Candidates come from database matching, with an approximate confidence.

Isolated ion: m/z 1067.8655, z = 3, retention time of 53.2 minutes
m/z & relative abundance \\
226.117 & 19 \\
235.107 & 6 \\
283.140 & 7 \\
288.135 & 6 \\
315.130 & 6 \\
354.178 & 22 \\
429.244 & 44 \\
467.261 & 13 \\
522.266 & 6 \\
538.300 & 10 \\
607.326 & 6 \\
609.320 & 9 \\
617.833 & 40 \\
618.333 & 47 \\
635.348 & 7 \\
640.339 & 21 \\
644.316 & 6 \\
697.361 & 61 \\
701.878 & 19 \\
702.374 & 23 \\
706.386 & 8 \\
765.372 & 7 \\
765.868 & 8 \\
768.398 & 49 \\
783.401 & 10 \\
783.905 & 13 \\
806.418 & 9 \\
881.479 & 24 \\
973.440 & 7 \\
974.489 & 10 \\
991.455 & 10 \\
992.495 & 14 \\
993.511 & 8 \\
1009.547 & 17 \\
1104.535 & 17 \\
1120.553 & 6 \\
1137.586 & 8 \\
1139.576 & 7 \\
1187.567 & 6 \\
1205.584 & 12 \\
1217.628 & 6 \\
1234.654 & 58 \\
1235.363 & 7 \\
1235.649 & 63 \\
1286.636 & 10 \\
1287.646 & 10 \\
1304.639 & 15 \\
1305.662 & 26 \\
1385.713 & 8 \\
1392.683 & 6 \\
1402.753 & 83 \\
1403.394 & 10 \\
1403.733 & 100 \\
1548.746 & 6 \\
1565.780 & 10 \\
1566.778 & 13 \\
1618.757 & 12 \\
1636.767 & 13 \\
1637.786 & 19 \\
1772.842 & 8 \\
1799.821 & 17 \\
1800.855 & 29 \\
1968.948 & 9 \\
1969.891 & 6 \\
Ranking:
1) FSASSTVSSHITVSSSAYPAPQQLAGPNPGQK (very likely, 90%)
PTMs: none; Elemental formula: C139H217N39O48; Calculated mass: 3200.5738 Da; Intensity explained: 73%; Bonds covered: 15 of 31; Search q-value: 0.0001; Observed mass: 3200.575 Da
Labelled peaks: 429.244 is y4 | 640.339 is y6 | 697.361 is y7 | 768.398 is y8 | 881.479 is y9 | 1009.547 is y10 | 1137.586 is y11 | 1234.654 is y12 | 617.833 is y12(2+) | 1402.753 is y14 | 701.878 is y14(2+) | 1565.780 is y15 | 783.401 is y15(2+) | 235.107 is b2 | 991.455 is b10 | 1104.535 is b11 | 1205.584 is b12 | 1304.639 is b13 | 1636.767 is b17 | 1799.821 is b18 | 1120.553 is y11-17 | 1217.628 is y12-17 | 609.320 is y12-17(2+) | 1385.713 is y14-17 | 288.135 is b3-18 | 973.440 is b10-18 | 1187.567 is b12-18 | 1286.636 is b13-18 | 1618.757 is b17-18 | 226.117 is int(PQ) | 283.140 is int(PGQ) | 354.178 is int(PQQ) | 467.261 is int(PQQL) | 522.266 is int(PAPQQ) | 538.300 is int(PQQLA) | 635.348 is int(PAPQQL) | 618.333 is y12(2+) iso1 | 702.374 is y14(2+) iso1 | 783.905 is y15(2+) iso1 | 1235.649 is y12 iso1 | 1287.646 is b13-18 iso1 | 1566.778 is y15 iso1

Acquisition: In terms of species, the sample is from Mus musculus. Tibialis anterior muscles pooled per group (3-6 mice), proteins extracted and trypsin digested, diGly (K-ε-GG) peptides enriched with the PTMScan Ubiquitin Remnant Motif kit, LC-MS/MS on Orbitrap Fusion Lumos. The sample: material: tibialis anterior muscle (pooled); extract: diGly (K-ε-GG) ubiquitin remnant peptide enrichment. Proteolysis was carried out with trypsin. Instrument: Orbitrap Fusion Lumos; fragmentation: HCD.